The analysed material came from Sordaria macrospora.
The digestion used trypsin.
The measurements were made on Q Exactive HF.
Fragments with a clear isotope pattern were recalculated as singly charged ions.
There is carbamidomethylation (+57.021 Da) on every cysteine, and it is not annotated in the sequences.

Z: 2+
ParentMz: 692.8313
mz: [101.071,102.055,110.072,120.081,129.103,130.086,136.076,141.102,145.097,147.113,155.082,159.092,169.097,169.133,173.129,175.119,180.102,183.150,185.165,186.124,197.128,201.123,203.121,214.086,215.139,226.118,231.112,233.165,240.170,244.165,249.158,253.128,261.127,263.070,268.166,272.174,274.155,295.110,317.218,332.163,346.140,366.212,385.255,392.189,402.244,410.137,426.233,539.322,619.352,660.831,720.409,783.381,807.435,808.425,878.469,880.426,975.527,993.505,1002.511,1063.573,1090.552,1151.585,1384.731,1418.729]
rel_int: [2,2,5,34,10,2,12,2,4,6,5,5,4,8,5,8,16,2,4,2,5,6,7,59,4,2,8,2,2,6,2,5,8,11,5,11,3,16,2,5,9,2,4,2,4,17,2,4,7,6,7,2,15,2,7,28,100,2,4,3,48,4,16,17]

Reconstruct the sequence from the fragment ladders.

At charge 2+, a precursor m/z of 692.8313 gives a neutral mass of 1383.648 Da.

y ladder, starting at 19.018 for water plus a proton, read from the C-terminus:
y1 175.119: +156.101 = R
y2 272.174: +97.055 = P
y3 385.255: +113.081 = L/I
y5 619.352: +234.097 = a gap, perhaps A + Y, or F + S, or H + P
y6 720.409: +101.057 = T
y7 807.435: +87.026 = S
y8 878.469: +71.034 = A
y9 975.527: +97.058 = P
y10 1090.552: +115.025 = D
Last y ion to whole peptide (MH+): 294.10 = a gap, perhaps F + M(+15.99), or M + Y

b ladder from the N-terminus, baseline proton = 1.007:
b2 295.110: +294.103 = a gap, perhaps F + M(+15.99), or M + Y
b3 410.137: +115.027 = D

Putting the steps together: [294.103]DPAST[234.097]LPR. This is not a full sequence. Read L as L or I.

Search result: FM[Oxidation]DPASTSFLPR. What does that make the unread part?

294.103 Da is FM[Oxidation], whose residues add up to 294.104.
234.097 Da is SF, whose residues add up to 234.100.
The whole peptide comes to 1383.649 Da, against 1383.648 measured.

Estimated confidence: 99%
Fragment matches: 975.53 is y9, 1090.55 is y10, 120.08 is Imm-F, 410.14 is b3, 295.11 is b2, 807.44 is y7, 272.17 is y2, 263.07 is internal M[Oxidation]D, 346.14 is b3-CH4SO, 175.12 is y1, 231.11 is b2-CH4SO, 720.41 is y6, 619.35 is y5, 878.47 is y8, 660.83 is precursor-CH4SO 2+, 385.26 is y3, 169.10 is internal PA, 141.10 is internal PA-CO